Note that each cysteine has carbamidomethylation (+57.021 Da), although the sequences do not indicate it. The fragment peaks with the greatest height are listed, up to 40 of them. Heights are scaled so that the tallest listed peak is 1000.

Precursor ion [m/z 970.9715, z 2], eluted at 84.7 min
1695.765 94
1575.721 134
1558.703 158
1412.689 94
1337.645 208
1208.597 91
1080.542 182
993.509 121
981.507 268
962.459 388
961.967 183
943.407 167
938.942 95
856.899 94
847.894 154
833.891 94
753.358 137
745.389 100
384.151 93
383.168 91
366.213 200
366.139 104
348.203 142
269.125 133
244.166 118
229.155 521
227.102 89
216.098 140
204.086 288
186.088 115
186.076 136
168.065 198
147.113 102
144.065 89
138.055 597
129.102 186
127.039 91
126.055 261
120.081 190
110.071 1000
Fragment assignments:
y(2) 229.155
y(3) 366.213
y(8) 981.507
y(12) 1412.689
b(2) 186.088
b(15) 1575.721
b(16) 2+ 856.899
y(3)-H2O 348.203
b(5)-H2O 383.168
b(5)-NH3 384.151
b(10)-NH3 943.407
b(15)-NH3 1558.703
b(16)-NH3 1695.765
b(16)-H2O 2+ 847.894
parent-H2O 2+ 961.967
parent-NH3 2+ 962.459
int. SQ 216.098
int. PE 227.102
int. PEELFH 753.358
H immonium 110.071
F immonium 120.081
First choice: QGGASQSDKTPEELFHPL
Chance of being right: 0.90
Calculated mass: 1939.9276 Da
Mass error: +0.5 ppm
Intensity explained: 58%
Bond coverage: 5 of 17
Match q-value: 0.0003
Protein: Solute carrier family 2, facilitated glucose transporter member 1 (SLC2A1, P27674)
Position in protein: 469-486
Protein's organism: Bos taurus
Neutral mass: 1939.928 Da
Peptide ends: one end was not made by the enzyme

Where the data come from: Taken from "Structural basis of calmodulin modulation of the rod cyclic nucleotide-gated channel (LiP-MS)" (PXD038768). Sample species: Bos taurus. The protein sample was treated with trypsin for digestion. Recorded with HCD fragmentation (instrument: Orbitrap Exploris 480).